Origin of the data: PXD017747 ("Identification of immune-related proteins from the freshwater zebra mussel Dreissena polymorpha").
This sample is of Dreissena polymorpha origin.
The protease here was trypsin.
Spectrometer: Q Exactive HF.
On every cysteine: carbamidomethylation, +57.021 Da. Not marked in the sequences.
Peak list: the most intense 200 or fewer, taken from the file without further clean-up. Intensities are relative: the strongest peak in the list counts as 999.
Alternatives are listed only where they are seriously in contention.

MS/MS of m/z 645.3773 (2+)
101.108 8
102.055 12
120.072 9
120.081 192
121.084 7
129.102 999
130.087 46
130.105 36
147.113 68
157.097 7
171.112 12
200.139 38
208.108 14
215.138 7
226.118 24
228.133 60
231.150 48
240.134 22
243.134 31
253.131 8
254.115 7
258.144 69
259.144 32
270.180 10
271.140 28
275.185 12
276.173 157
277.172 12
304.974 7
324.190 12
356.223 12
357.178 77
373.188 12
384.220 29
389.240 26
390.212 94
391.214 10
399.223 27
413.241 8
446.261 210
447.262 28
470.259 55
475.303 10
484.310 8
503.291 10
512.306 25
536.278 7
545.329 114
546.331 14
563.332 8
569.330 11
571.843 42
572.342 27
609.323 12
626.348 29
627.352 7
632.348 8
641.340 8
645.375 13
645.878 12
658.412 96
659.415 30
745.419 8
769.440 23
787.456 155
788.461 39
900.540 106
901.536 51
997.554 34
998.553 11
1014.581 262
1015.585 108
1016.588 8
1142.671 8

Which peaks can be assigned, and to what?
129.10 is y1-H2O+ | 446.26 is y4+ | 120.08 is imm F | 276.17 is b2+ | 787.46 is y7+ | 545.33 is y5+ | 900.54 is y8+ | 658.41 is y6+ | 390.21 is b3+ | 357.18 is int. NIE | 258.14 is y2-H2O+ | 147.11 is y1+ | 228.13 is int. NI | 470.26 is int. NIEL | 901.54 is y8+ isotope | 130.09 is y1-NH3+ | 571.84 is y10++ | 788.46 is y7+ isotope | 200.14 is int. NI-CO | 130.11 is y1-H2O+ isotope | 259.14 is b2-NH3+ | 243.13 is int. IE | 659.42 is y6+ isotope | 447.26 is y4+ isotope | 572.34 is y10++ isotope | 399.22 is int. ELVG | 389.24 is y3+ | 769.44 is y7-H2O+ | 546.33 is y5+ isotope | 645.38 is prec++ | 102.06 is imm E | 645.88 is prec++ isotope | 171.11 is int. GL | 373.19 is b3-NH3+ | 391.21 is b3+ isotope | 270.18 is int. LVG | 101.11 is imm K | 745.42 is b6+ | 563.33 is y10-NH3++ | 1142.67 is y10+ | 215.14 is int. IE-CO | 121.08 is imm F isotope | 157.10 is int. VG

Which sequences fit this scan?
FKNIELVGLEK
Probability correct: 99%

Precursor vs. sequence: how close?
From the calculated m/z, 645.3768, an error of +0.7 ppm follows.

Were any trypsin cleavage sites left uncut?
The enzyme failed to cut after K2, giving a count of 1.

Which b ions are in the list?
b2, b3 and b6.